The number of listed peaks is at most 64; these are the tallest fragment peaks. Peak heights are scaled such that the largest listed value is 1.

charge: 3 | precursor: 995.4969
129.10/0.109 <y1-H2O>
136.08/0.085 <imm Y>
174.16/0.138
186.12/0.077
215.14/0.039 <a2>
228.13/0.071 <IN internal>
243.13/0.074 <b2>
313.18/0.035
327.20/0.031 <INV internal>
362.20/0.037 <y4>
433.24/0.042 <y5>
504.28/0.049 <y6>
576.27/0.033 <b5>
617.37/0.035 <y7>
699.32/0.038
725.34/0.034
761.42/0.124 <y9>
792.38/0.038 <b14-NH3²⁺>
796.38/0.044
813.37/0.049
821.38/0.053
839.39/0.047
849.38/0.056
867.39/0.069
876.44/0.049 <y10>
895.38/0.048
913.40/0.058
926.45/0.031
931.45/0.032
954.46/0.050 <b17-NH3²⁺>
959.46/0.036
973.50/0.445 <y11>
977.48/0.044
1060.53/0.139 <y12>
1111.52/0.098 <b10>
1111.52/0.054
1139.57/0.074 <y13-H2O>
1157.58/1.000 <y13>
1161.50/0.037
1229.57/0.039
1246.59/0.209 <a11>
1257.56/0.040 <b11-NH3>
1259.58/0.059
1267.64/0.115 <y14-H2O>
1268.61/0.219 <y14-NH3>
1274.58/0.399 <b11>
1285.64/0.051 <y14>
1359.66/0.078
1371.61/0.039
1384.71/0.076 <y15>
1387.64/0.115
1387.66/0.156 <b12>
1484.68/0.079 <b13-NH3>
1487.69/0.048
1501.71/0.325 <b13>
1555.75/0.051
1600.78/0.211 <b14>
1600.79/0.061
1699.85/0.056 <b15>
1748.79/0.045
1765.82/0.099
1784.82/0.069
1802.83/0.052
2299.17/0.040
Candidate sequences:
  IEADFIGHNNYINVVQPSPDGSLAASAGK, probability 99%
Calculated mass: 2983.4676 Da; Mass error: +0.4 ppm; Explained intensity: 72%; Order not shown by the fragments: I1-E2, A3-F5, I6-N10, G21-S22, S26-K29

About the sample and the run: The protein sample was treated with trypsin for digestion.